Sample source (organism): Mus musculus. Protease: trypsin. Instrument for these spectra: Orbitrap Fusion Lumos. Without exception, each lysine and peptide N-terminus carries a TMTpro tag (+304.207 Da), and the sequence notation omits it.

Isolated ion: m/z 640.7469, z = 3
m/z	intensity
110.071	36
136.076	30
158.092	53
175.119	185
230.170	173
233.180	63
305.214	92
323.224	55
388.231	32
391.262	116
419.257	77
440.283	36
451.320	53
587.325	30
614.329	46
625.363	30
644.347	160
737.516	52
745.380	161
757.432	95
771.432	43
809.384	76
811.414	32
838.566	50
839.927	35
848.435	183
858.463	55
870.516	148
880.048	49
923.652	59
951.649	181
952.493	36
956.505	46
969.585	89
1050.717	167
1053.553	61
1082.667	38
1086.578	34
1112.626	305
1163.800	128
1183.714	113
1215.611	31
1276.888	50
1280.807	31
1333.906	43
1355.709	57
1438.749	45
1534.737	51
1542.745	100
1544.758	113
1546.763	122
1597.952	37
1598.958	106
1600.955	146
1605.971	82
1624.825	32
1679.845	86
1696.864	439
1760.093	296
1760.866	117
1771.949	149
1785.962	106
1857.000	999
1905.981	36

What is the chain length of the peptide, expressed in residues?
Peptide length = 13 residues.

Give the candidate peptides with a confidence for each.
KTLVLIGAQGVGR (confidence 99%)

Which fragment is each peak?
{"158.092": "y1-NH3", "175.119": "y1", "305.214": "intact tag", "388.231": "y4", "587.325": "y6", "644.347": "y7", "737.516": "b1", "757.432": "y8", "838.566": "b2", "870.516": "y9", "923.652": "a3", "951.649": "b3", "969.585": "y10", "1050.717": "b4", "1082.667": "y11", "1163.800": "b5", "1183.714": "y12", "1276.888": "b6", "1333.906": "b7"}

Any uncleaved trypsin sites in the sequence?
The missed-cleavage count is 1, with no cut after K1.

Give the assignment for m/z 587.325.
The peak at m/z 587.325 is assigned to y6, which represents the last 6 residues (AQGVGR), charge 1+.

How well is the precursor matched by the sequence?
The mass error is +0.6 ppm, as the calculated m/z is 640.7465.

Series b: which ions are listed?
b1, b2, b3, b4, b5, b6 and b7.